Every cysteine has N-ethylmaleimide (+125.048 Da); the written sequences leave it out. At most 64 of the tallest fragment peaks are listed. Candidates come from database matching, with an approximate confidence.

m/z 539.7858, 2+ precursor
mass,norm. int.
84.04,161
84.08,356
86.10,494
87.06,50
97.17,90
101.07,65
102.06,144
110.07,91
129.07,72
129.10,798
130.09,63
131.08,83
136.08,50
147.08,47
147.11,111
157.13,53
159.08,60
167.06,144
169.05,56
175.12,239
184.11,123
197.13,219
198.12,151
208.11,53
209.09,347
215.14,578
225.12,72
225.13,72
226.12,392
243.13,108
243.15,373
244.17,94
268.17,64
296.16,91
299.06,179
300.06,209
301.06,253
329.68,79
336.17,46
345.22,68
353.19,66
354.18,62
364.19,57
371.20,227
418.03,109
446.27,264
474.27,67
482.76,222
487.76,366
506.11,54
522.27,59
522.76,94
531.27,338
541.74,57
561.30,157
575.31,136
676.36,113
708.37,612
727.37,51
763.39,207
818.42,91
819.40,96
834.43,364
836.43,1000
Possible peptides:
#1 NKQFDASIR: high, 99%
Modifications: none
Neutral mass: 1077.557 Da
Stretches of unproven order: A6-I8
Matched peaks: y7 = 836.43, y6 = 708.37, L/I immonium = 86.10, b2-NH3 = 226.12, b2 = 243.15, K-NH3 immonium = 84.08, prec-NH3(2+) = 531.27, y4 = 446.27, y1 = 175.12, b3 = 371.20, y8(2+) = 482.76, Q-NH3 immonium = 84.04, y5 = 561.30, y7-NH3 = 819.40, y7-H2O = 818.42, internal AS-CO = 131.08, b2-H2O = 225.13, b3-H2O = 353.19, Q immonium = 101.07, b3-NH3 = 354.18, internal AS = 159.08, a1 = 87.06

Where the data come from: Organism of origin: Drosophila melanogaster. Enzyme used for proteolysis: trypsin. Fragmentation was carried out by HCD, with Q Exactive Plus as the instrument.